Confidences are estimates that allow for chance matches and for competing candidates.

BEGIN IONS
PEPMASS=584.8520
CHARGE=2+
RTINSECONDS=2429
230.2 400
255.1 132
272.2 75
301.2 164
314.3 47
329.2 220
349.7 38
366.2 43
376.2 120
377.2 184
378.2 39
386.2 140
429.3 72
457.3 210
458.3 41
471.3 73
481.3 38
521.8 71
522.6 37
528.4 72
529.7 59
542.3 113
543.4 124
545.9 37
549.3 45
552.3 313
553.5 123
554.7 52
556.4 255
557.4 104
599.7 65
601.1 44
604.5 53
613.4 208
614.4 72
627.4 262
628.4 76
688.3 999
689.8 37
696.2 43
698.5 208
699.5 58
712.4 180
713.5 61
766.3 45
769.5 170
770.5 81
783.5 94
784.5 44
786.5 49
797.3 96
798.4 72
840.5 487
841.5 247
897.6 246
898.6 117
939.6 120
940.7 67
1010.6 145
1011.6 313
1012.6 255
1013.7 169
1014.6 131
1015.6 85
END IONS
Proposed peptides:
- [TMT6plex]-VGAVAAAQPR, 0.99
Formula: C48[13C]4H90N15[15N]O14
Error: -2.8 ppm
Explained intensity: 48%
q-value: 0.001
Observed mass: 1167.689 Da
Annotation: {"255.1": "y(2)-NH3", "272.2": "y(2)", "301.2": "a(1)", "329.2": "b(1)", "386.2": "b(2)", "429.3": "a(3)", "457.3": "b(3)", "458.3": "b(3) isotope", "471.3": "y(4)", "528.4": "a(4)", "542.3": "y(5)", "556.4": "b(4)", "557.4": "b(4) isotope", "613.4": "y(6)", "614.4": "y(6) isotope", "627.4": "b(5)", "628.4": "b(5) isotope", "698.5": "b(6)", "699.5": "b(6) isotope", "712.4": "y(7)", "713.5": "y(7) isotope", "769.5": "b(7)", "770.5": "b(7) isotope", "783.5": "y(8)", "784.5": "y(8) isotope", "840.5": "y(9)", "841.5": "y(9) isotope", "897.6": "b(8)", "898.6": "b(8) isotope"}

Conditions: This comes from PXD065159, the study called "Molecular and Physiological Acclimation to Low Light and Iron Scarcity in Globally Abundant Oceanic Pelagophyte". The sample was sourced from Pelagomonas calceolata. Conditions of this sample: strain: CCMP1756; material: cells; medium: Aquil synthetic seawater; mixed conditions: iron replete, deplete and resupply at high and low light, day and night, plus pooled reference; fraction: 10. The protease used was trypsin. Spectra from LTQ Orbitrap Velos, fragmentation method CID. Fragments were measured at unit resolution, so match them within 0.5 m/z.